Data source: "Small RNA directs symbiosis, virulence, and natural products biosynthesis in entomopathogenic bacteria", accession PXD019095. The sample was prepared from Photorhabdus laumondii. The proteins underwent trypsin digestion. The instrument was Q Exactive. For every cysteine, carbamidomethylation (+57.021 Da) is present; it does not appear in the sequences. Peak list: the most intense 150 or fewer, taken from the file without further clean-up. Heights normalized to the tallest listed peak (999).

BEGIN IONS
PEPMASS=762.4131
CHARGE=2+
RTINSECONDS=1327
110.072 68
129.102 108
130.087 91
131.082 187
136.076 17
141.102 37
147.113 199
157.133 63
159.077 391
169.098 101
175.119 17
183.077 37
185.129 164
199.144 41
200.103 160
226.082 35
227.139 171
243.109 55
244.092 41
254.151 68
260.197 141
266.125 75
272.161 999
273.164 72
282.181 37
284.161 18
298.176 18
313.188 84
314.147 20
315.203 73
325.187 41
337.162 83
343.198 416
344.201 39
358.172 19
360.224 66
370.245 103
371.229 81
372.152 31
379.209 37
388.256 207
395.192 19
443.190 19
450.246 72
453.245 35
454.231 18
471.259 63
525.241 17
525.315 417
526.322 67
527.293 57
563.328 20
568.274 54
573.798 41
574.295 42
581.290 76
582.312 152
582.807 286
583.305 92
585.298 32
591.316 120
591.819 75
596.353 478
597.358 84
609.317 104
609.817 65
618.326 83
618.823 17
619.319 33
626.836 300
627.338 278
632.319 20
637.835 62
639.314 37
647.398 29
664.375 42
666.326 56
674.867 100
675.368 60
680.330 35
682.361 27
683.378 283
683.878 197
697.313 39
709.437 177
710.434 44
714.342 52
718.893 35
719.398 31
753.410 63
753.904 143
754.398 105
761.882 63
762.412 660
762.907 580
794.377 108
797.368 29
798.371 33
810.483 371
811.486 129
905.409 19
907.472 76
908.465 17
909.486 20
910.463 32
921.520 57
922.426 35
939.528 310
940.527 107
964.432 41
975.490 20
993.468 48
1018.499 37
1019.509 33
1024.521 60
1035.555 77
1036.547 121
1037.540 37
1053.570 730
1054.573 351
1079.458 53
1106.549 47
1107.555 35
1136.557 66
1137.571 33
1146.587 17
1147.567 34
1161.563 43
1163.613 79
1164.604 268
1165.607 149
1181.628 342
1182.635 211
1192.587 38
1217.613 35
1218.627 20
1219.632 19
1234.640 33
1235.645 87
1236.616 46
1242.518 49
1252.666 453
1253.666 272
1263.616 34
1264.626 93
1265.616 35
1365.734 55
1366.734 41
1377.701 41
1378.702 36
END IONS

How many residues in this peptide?
Residues: 14.

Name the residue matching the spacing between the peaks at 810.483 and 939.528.
The peaks are 129.045 apart, matching glutamate (E) with residue mass 129.043.

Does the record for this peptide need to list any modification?
None to report.

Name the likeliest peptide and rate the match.
SALAQNETIAHQIK (almost certain)

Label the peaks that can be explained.
110.072 = immonium H; 129.102 = y1-H2O; 130.087 = y1-NH3; 131.082 = a2; 147.113 = y1; 157.133 = internal-AL-CO; 159.077 = b2; 185.129 = internal-AL; 200.103 = internal-AQ; 226.082 = internal-NE-H2O; 243.109 = internal-QN; 244.092 = internal-NE; 254.151 = b3-H2O; 260.197 = y2; 266.125 = internal-HQ; 272.161 = b3; 273.164 = b3+i; 313.188 = internal-LAQ; 314.147 = internal-AQN; 315.203 = a4; 325.187 = b4-H2O; 337.162 = internal-AHQ; 343.198 = b4; 344.201 = b4+i; 370.245 = y3-H2O; 371.229 = y3-NH3; 372.152 = internal-QNE; 379.209 = internal-HQI; 388.256 = y3; 443.190 = internal-AQNE; 450.246 = internal-IAHQ; 453.245 = b5-H2O; 454.231 = b5-NH3; 471.259 = b5; 525.315 = y4; 526.322 = y4+i; 527.293 = y9^2; 568.274 = b6-NH3; 582.312 = y10-H2O^2; 582.807 = y10-NH3^2; 583.305 = y10-NH3^2+i; 585.298 = b6; 591.316 = y10^2; 591.819 = y10^2+i; 596.353 = y5; 597.358 = y5+i; 618.326 = y11-NH3^2; 618.823 = y11-NH3^2+i; 626.836 = y11^2; 627.338 = y11^2+i; 674.867 = y12-NH3^2; 675.368 = y12-NH3^2+i; 683.378 = y12^2; 683.878 = y12^2+i; 697.313 = b7-NH3; 709.437 = y6; 710.434 = y6+i; 714.342 = b7; 718.893 = y13^2; 719.398 = y13^2+i; 753.410 = p-H2O^2; 753.904 = p-NH3^2; 754.398 = p-NH3^2+i; 762.412 = p^2; 762.907 = p^2+i; 810.483 = y7; 811.486 = y7+i; 910.463 = b9-H2O; 921.520 = y8-H2O; 939.528 = y8; 940.527 = y8+i; 1035.555 = y9-H2O; 1036.547 = y9-NH3; 1037.540 = y9-NH3+i; 1053.570 = y9; 1054.573 = y9+i; 1163.613 = y10-H2O; 1164.604 = y10-NH3; 1165.607 = y10-NH3+i; 1181.628 = y10; 1182.635 = y10+i; 1235.645 = y11-NH3; 1252.666 = y11; 1253.666 = y11+i; 1264.626 = b12; 1265.616 = b12+i; 1377.701 = b13; 1378.702 = b13+i

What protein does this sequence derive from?
Sulfate adenylyltransferase subunit 1 (cysN, Q7N8L0), residues 2 to 15.